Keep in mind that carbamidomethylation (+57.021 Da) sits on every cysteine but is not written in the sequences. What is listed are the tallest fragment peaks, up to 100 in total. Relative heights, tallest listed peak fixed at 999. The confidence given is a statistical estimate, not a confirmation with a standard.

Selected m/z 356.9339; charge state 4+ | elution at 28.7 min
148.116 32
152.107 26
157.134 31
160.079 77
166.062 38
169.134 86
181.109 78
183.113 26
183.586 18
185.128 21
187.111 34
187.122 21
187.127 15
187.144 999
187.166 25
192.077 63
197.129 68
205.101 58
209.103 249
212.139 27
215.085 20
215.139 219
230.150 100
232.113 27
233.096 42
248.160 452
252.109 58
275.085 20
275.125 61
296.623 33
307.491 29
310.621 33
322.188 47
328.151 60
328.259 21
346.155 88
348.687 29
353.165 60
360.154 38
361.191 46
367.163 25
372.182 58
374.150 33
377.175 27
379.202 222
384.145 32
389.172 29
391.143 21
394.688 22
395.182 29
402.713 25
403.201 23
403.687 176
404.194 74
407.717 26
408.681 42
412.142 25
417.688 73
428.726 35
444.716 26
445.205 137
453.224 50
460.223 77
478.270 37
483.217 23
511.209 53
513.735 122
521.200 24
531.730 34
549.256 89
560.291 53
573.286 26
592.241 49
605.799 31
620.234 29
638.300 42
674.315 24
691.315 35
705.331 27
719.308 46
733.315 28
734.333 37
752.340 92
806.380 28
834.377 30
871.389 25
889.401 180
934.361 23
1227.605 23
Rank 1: LTLAHHNCVMTK - 0.99
Theoretical neutral mass: 1423.7064 Da
Error: +0.0 ppm
Explained intensity: 62%
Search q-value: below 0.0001
Protein match: Deoxygenase (Rmet_3627, Q1LH77)
Protein positions: 130-141
Residues whose order the peaks leave open: L1-T2, T11-K12
Peak identities:
internal LA-CO 157.134
internal AH-CO 181.109
internal LA 185.128
a2 187.144
b2-H2O 197.129
internal MT-CO 205.101
internal AH 209.103
internal MT-H2O 215.085
b2 215.139
y2-H2O 230.150
internal MT 233.096
y2 248.160
internal HN 252.109
internal HH 275.125
internal LAH 322.188
y3-H2O 361.191
internal NCV 374.150
y3 379.202
internal HNC 412.142
y7++ 445.205
y4 478.270
internal HNCV 511.209
y8++ 513.735
y9++ 549.256
y10++ 605.799
y5 638.300
y6-H2O 734.333
y6 752.340
y7-H2O 871.389
y7 889.401

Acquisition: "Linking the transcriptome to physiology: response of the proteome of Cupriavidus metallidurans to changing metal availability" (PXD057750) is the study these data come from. The sample was sourced from Cupriavidus metallidurans CH34. The peptides result from digestion with trypsin. Mass spectrometer: Orbitrap Exploris 480. Fragmentation method: HCD.